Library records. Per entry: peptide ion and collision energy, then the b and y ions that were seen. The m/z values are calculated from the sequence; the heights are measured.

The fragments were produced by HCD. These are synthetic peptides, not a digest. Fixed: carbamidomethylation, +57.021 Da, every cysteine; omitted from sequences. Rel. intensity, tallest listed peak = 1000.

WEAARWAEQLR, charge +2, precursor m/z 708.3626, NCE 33
mass=175.119 relInt=550 ann=y1
mass=288.203 relInt=50 ann=y2
mass=316.129 relInt=270 ann=b2
mass=387.166 relInt=140 ann=b3
mass=416.262 relInt=320 ann=y3
mass=458.203 relInt=20 ann=b4
mass=479.764 relInt=40 ann=y7^2
mass=515.283 relInt=40 ann=y8^2
mass=545.304 relInt=80 ann=y4
mass=550.802 relInt=1000 ann=y9^2
mass=564.765 relInt=60 ann=b9^2
mass=614.305 relInt=150 ann=b5
mass=615.323 relInt=80 ann=y10^2
mass=616.341 relInt=170 ann=y5
mass=800.384 relInt=30 ann=b6
mass=802.421 relInt=370 ann=y6
mass=871.421 relInt=90 ann=b7
mass=1000.464 relInt=340 ann=b8
mass=1128.522 relInt=180 ann=b9
mass=1241.606 relInt=140 ann=b10

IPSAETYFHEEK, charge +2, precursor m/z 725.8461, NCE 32
mass=147.113 relInt=70 ann=y1
mass=211.144 relInt=120 ann=b2
mass=276.155 relInt=90 ann=y2
mass=298.176 relInt=40 ann=b3
mass=369.213 relInt=40 ann=b4
mass=405.198 relInt=70 ann=y3
mass=477.222 relInt=10 ann=y7^2
mass=498.256 relInt=30 ann=b5
mass=542.257 relInt=230 ann=y4
mass=577.262 relInt=70 ann=y9^2
mass=588.272 relInt=30 ann=b10^2
mass=620.778 relInt=130 ann=y10^2
mass=669.304 relInt=1000 ann=y11^2
mass=689.325 relInt=200 ann=y5
mass=852.389 relInt=180 ann=y6
mass=909.435 relInt=10 ann=b8
mass=953.436 relInt=310 ann=y7
mass=1082.479 relInt=210 ann=y8
mass=1153.516 relInt=310 ann=y9
mass=1175.537 relInt=10 ann=b10
mass=1240.548 relInt=660 ann=y10
mass=1337.601 relInt=190 ann=y11

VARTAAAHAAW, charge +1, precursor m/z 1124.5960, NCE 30
mass=327.214 relInt=420 ann=b3
mass=484.230 relInt=1000 ann=y4
mass=499.299 relInt=217 ann=b5
mass=555.267 relInt=362 ann=y5
mass=570.336 relInt=333 ann=b6
mass=641.373 relInt=290 ann=b7
mass=778.432 relInt=232 ann=b8
mass=798.389 relInt=203 ann=y8
mass=849.469 relInt=420 ann=b9
mass=920.506 relInt=841 ann=b10

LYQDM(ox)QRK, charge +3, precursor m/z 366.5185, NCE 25
mass=277.155 relInt=40 ann=b2
mass=289.658 relInt=40 ann=y4^2
mass=303.214 relInt=20 ann=y2
mass=347.171 relInt=60 ann=y5^2
mass=411.200 relInt=380 ann=y6^2
mass=431.272 relInt=20 ann=y3
mass=492.732 relInt=1000 ann=y7^2
mass=578.308 relInt=70 ann=y4
mass=693.335 relInt=160 ann=y5
mass=821.393 relInt=30 ann=y6

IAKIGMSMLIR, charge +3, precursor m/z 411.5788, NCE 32
mass=175.119 relInt=430 ann=y1
mass=185.128 relInt=80 ann=b2
mass=201.147 relInt=50 ann=y3^2
mass=288.203 relInt=350 ann=y2
mass=313.223 relInt=170 ann=b3
mass=351.204 relInt=10 ann=b7^2
mass=401.287 relInt=710 ann=y3
mass=483.329 relInt=50 ann=b5
mass=524.804 relInt=130 ann=y9^2
mass=532.328 relInt=330 ann=y4
mass=560.323 relInt=80 ann=y10^2
mass=614.369 relInt=30 ann=b6
mass=619.360 relInt=530 ann=y5
mass=701.401 relInt=50 ann=b7
mass=750.400 relInt=120 ann=y6
mass=807.422 relInt=1000 ann=y7
mass=832.442 relInt=10 ann=b8
mass=920.506 relInt=800 ann=y8

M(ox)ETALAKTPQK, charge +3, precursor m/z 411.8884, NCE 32
mass=147.113 relInt=380 ann=y1
mass=186.616 relInt=80 ann=y3^2
mass=237.140 relInt=40 ann=y4^2
mass=275.171 relInt=100 ann=y2
mass=277.085 relInt=120 ann=b2
mass=301.187 relInt=120 ann=y5^2
mass=336.706 relInt=220 ann=y6^2
mass=372.224 relInt=1000 ann=y3
mass=378.133 relInt=60 ann=b3
mass=393.248 relInt=250 ann=y7^2
mass=428.766 relInt=130 ann=y8^2
mass=449.170 relInt=60 ann=b4
mass=473.272 relInt=540 ann=y4
mass=479.290 relInt=120 ann=y9^2
mass=480.247 relInt=30 ann=b9^2
mass=543.811 relInt=40 ann=y10^2
mass=562.254 relInt=40 ann=b5
mass=601.367 relInt=210 ann=y5
mass=672.404 relInt=330 ann=y6
mass=785.488 relInt=110 ann=y7
mass=856.525 relInt=40 ann=y8

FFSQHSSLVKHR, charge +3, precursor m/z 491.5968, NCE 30
mass=175.119 relInt=110 ann=y1
mass=295.144 relInt=100 ann=b2
mass=312.178 relInt=120 ann=y2
mass=413.748 relInt=40 ann=y7^2
mass=440.273 relInt=130 ann=y3
mass=482.278 relInt=400 ann=y8^2
mass=539.341 relInt=100 ann=y4
mass=546.307 relInt=50 ann=y9^2
mass=581.306 relInt=90 ann=b10^2
mass=589.823 relInt=1000 ann=y10^2
mass=647.294 relInt=10 ann=b5
mass=652.425 relInt=40 ann=y5
mass=663.357 relInt=470 ann=y11^2
mass=739.457 relInt=110 ann=y6
mass=821.358 relInt=20 ann=b7
mass=826.489 relInt=190 ann=y7
mass=934.442 relInt=20 ann=b8
mass=963.548 relInt=90 ann=y8

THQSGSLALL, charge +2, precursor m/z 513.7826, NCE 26
mass=132.102 relInt=140 ann=y1
mass=239.114 relInt=20 ann=b2
mass=245.186 relInt=250 ann=y2
mass=316.223 relInt=10 ann=y3
mass=356.175 relInt=80 ann=b7^2
mass=367.172 relInt=20 ann=b3
mass=391.693 relInt=270 ann=b8^2
mass=448.235 relInt=50 ann=b9^2
mass=598.258 relInt=50 ann=b6
mass=711.342 relInt=210 ann=b7
mass=782.379 relInt=1000 ann=b8
mass=895.463 relInt=210 ann=b9

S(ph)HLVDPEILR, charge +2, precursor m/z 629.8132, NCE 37
mass=175.119 relInt=110 ann=y1
mass=288.203 relInt=20 ann=y2
mass=305.065 relInt=120 ann=b2
mass=401.287 relInt=70 ann=y3
mass=418.149 relInt=30 ann=b3
mass=627.382 relInt=1000 ann=y5
mass=742.409 relInt=90 ann=y6
mass=841.478 relInt=150 ann=y7
mass=954.562 relInt=120 ann=y8

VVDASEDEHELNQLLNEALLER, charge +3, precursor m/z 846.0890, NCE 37
mass=175.119 relInt=540 ann=y1
mass=199.144 relInt=530 ann=b2
mass=304.162 relInt=170 ann=y2
mass=314.171 relInt=410 ann=b3
mass=385.208 relInt=50 ann=b4
mass=417.246 relInt=240 ann=y3
mass=530.330 relInt=250 ann=y4
mass=556.231 relInt=20 ann=b10^2
mass=601.367 relInt=570 ann=y5
mass=669.794 relInt=50 ann=b12^2
mass=716.310 relInt=20 ann=b7
mass=730.409 relInt=330 ann=y6
mass=733.823 relInt=60 ann=b13^2
mass=844.452 relInt=1000 ann=y7
mass=846.457 relInt=260 ann=y14^2
mass=957.536 relInt=970 ann=y8
mass=982.411 relInt=80 ann=b9
mass=1070.620 relInt=420 ann=y9
mass=1076.529 relInt=20 ann=y18^2
mass=1111.454 relInt=100 ann=b10
mass=1112.048 relInt=30 ann=y19^2
mass=1169.562 relInt=40 ann=y20^2
mass=1198.679 relInt=190 ann=y10
mass=1224.538 relInt=120 ann=b11
mass=1312.722 relInt=290 ann=y11
mass=1338.581 relInt=120 ann=b12
mass=1425.806 relInt=250 ann=y12
mass=1466.639 relInt=60 ann=b13
mass=1554.849 relInt=170 ann=y13
mass=1691.907 relInt=30 ann=y14